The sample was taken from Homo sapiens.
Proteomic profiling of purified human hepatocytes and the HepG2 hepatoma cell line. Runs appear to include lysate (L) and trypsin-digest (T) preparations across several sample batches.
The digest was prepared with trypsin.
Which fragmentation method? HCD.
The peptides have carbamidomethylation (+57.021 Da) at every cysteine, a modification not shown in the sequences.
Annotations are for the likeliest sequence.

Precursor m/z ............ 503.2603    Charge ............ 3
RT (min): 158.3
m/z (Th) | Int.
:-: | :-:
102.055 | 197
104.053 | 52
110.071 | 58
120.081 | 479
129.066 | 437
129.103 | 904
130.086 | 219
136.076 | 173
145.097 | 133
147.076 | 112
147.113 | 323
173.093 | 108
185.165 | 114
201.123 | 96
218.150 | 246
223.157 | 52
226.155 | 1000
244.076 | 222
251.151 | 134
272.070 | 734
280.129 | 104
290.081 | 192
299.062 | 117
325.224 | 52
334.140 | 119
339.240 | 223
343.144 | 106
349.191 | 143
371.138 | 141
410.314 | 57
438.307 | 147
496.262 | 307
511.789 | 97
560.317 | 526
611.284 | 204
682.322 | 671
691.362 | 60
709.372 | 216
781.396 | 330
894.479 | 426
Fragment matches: 147.11 y1 +K, 218.15 y2 +A, 349.19 y3 +M, 496.26 y4 +F, 611.28 y5 +D, 682.32 y6 +A, 781.40 y7 +V, 894.48 y8 +L, 511.79 y9++ +K, 560.32 y10++ +P, 290.08 b2 +EC, 129.10 y1-H2O, 130.09 y1-NH3, 201.12 y2-NH3, 272.07 b2-H2O, 371.14 b3-H2O, 709.37 b6-H2O, 102.06 a1, 226.16 int(PK), 325.22 int(VPK), 334.14 int(ADF), 339.24 int(PKL), 438.31 int(VPKL), 104.05 immonium M, 120.08 immonium F
ID: ECVPKLVADFMAK 0.99
Modifications: only the fixed ones; Theoretical neutral mass: 1506.7575 Da; Precursor error: +1.1 ppm; Backbone bonds with an ion: 11 of 12; Protein: Alcohol dehydrogenase 1A (ADH1A, P07327); Position in protein: 327-339; Precursor neutral mass: 1506.759 Da; Order taken from the database: E1-C2